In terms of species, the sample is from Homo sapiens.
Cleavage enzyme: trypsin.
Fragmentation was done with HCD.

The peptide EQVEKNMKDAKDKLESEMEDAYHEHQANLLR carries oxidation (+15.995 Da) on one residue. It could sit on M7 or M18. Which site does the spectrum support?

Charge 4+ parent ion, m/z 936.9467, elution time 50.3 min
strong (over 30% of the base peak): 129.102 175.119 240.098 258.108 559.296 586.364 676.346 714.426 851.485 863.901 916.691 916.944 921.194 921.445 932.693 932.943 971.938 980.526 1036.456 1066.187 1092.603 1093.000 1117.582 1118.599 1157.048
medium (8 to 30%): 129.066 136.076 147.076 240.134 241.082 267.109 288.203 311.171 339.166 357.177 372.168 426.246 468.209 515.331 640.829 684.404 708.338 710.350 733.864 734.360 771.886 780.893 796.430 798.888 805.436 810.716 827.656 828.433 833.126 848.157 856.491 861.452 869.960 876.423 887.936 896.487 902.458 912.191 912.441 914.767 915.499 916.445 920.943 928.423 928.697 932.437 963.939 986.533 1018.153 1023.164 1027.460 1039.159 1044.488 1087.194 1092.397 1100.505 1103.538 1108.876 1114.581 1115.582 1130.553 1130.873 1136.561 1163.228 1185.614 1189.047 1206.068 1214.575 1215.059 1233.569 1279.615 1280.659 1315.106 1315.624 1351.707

The site that agrees with y16^2 at 971.938, y17^2 at 1036.456 and y18^2 at 1093.000 is M7 and not M18. Position of the modification: M7. Written out: EQVEKNM(ox)KDAKDKLESEMEDAYHEHQANLLR.

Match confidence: 99%
Annotation: {"imm Y": 136.076, "y1": 175.119, "b2-H2O": 240.098, "b2-NH3": 241.082, "b2": 258.108, "internal-HE": 267.109, "y2": 288.203, "b3-H2O": 339.166, "b3": 357.177, "internal-AYH": 372.168, "y7^2": 426.246, "b4-H2O": 468.209, "y4": 515.331, "y9^2": 559.296, "y5": 586.364, "y10^2": 640.829, "y11^2": 676.346, "b6-H2O": 710.350, "y6": 714.426, "y12^2": 733.864, "y12^2 isotope": 734.360, "b13-H2O^2": 771.886, "b13^2": 780.893, "b14-H2O^2": 828.433, "y7": 851.485, "y14^2": 863.901, "y22^3": 876.423, "y23^3": 914.767, "precursor-CH4SO^4": 920.943, "precursor-CH4SO^4 isotope": 921.194, "precursor-CH4SO^4 2nd isotope": 921.445, "y15^2": 928.423, "precursor-H2O^4": 932.437, "precursor-NH3^4": 932.693, "precursor-NH3^4 isotope": 932.943, "y16^2": 971.938, "y8": 980.526, "y17-H2O^2": 1027.460, "y17^2": 1036.456, "y26^3": 1044.488, "y27^3": 1087.194, "y18^2": 1093.000, "b9-H2O": 1100.505, "y9": 1117.582, "y19^2": 1157.048, "y29^3": 1163.228, "y20^2": 1214.575, "y10": 1280.659}